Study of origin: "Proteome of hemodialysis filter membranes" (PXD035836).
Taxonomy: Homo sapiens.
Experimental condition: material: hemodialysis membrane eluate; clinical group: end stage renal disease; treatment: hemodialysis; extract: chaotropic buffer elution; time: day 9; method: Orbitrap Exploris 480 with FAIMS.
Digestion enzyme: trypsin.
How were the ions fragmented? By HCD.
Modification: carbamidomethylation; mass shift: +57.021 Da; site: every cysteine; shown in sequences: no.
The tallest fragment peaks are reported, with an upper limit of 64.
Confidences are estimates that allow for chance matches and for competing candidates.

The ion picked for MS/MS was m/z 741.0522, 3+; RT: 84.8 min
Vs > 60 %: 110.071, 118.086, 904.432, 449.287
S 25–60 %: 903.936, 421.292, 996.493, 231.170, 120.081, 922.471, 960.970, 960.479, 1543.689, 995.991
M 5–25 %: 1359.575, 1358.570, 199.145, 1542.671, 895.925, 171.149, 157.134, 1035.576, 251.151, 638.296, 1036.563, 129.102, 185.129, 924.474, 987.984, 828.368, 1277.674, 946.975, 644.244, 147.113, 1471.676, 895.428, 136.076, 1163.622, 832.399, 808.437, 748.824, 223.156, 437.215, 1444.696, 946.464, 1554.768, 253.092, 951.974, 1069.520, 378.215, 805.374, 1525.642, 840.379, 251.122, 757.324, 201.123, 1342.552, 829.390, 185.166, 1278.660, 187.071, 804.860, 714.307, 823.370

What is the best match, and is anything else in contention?
VVLHPDFNIQNYNHDIALV, 0.99

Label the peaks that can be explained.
{"y1": 118.086, "y2": 231.170, "b2": 199.145, "b4": 449.287, "b7": 808.437, "b8": 922.471, "b9": 1035.576, "b10": 1163.622, "b11": 1277.674, "b13": 1554.768, "b15^2+": 903.936, "b16^2+": 960.479, "b17^2+": 995.991, "y14-18^2+": 829.390, "y16-18^2+": 946.464, "b15-17^2+": 895.428, "b16-17^2+": 951.974, "a2": 171.149, "a4": 421.292, "internal IA-28": 157.134, "internal IA": 185.129, "internal LH-28": 223.156, "internal LH": 251.151, "internal HD": 253.092, "internal HDIA": 437.215, "imm H": 110.071, "imm F": 120.081, "imm Y": 136.076, "b15-17^2+ M+1": 895.925, "b15^2+ M+1": 904.432, "b17^2+ M+1": 996.493}

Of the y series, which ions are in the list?
y1 and y2.